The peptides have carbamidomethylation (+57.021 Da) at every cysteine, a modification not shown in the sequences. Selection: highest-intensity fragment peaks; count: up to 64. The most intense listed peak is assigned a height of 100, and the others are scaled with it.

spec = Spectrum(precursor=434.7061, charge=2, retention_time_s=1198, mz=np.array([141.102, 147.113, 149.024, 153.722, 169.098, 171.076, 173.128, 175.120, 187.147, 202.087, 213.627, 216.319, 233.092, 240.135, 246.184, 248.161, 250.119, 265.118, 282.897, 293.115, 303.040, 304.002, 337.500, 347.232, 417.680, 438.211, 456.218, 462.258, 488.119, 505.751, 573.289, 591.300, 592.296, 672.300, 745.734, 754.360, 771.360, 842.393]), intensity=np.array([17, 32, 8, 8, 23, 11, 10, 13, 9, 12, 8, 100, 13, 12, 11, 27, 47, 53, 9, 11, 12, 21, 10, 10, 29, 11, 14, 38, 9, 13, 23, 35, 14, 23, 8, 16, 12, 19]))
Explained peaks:
mz,ion
147.113,y1
248.161,y2
347.232,y3
462.258,y4
591.300,y5
754.360,y6
573.289,y5-H2O
250.119,a2
Ranked matches:
#1 NYEDVTK [very high, 99%]
Modifications: none; Calculated monoisotopic mass: 867.3974 Da; Mass error: +0.3 ppm; Share of listed intensity explained: 30%; Backbone bonds with an ion: 6 of 6; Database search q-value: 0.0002; Protein: Replication protein A subunit (RPA1, Q0VCV0); Organism: Bos taurus; Observed mass: 867.398 Da; Order not fixed by the main ion series: none

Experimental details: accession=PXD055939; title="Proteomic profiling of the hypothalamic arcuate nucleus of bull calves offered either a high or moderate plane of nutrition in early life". The sample was taken from Bos taurus. Experimental condition: material: hypothalamic arcuate nucleus. The sample was digested using trypsin. Run on Q Exactive HF, fragmented with HCD.